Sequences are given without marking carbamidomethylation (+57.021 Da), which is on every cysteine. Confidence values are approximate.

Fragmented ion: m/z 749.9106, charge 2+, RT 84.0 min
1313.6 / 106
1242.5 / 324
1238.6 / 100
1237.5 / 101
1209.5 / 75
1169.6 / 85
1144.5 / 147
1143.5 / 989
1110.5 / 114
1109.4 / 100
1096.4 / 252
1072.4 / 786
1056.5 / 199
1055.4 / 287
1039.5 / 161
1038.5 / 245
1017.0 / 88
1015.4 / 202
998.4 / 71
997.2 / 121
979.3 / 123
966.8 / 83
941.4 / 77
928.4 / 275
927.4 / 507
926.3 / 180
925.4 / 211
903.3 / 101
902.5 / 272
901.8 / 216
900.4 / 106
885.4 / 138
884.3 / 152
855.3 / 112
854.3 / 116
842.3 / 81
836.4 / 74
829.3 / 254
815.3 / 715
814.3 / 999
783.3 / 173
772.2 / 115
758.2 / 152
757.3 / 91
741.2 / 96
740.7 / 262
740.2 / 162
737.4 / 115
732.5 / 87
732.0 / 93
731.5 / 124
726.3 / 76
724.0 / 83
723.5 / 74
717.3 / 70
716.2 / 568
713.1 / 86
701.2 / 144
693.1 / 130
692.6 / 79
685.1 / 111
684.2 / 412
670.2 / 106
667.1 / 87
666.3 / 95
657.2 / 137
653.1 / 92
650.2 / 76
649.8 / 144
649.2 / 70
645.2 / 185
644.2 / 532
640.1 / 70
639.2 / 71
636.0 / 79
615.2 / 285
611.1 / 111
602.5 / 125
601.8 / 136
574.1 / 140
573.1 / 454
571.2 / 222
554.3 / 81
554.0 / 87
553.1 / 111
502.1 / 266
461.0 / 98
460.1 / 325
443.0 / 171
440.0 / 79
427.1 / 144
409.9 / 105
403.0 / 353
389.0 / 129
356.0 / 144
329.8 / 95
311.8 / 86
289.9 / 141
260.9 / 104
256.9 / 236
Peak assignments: {"b_3": 256.9, "y_2": 289.9, "b_4": 356.0, "y_3": 403.0, "b_5-NH3": 409.9, "b_5": 427.1, "y_4": 502.1, "y_5": 615.2, "b_8-NH3": 653.1, "y_13^2": 657.2, "b_8": 670.2, "y_14^2": 692.6, "y_6": 716.2, "y_6 13C": 717.3, "parent-H2O^2": 740.7, "b_9": 783.3, "y_7": 829.3, "b_10": 884.3, "y_8": 900.4, "b_11-H2O": 979.3, "y_9": 1015.4, "y_10-NH3": 1055.4, "y_10-NH3 13C": 1056.5, "y_10": 1072.4, "b_12": 1096.4, "y_11": 1143.5, "y_11 13C": 1144.5, "b_13": 1209.5, "y_12": 1242.5, "y_13": 1313.6}
Possible sequences:
#1 NAAVAGDAITLVLDR - 0.99
Modified residues: none; Molecular formula: C64H111N19O22; Theoretical neutral mass: 1497.8151 Da; Mass error: -5.6 ppm; Measured neutral mass: 1497.807 Da; Order not shown by the fragments: D14-R15

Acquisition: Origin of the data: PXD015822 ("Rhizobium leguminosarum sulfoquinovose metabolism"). The sample under study is from Rhizobium cf. leguminosarum. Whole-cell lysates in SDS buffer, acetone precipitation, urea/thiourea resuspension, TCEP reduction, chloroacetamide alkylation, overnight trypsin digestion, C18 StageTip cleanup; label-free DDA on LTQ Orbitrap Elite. Sample details: material: whole cell lysate; treatment: sulfoquinovose. Proteins were subjected to digestion with trypsin. Instrument: LTQ Orbitrap Elite (fragmentation by CID). Fragment masses are of low resolution, good to about 0.5 m/z.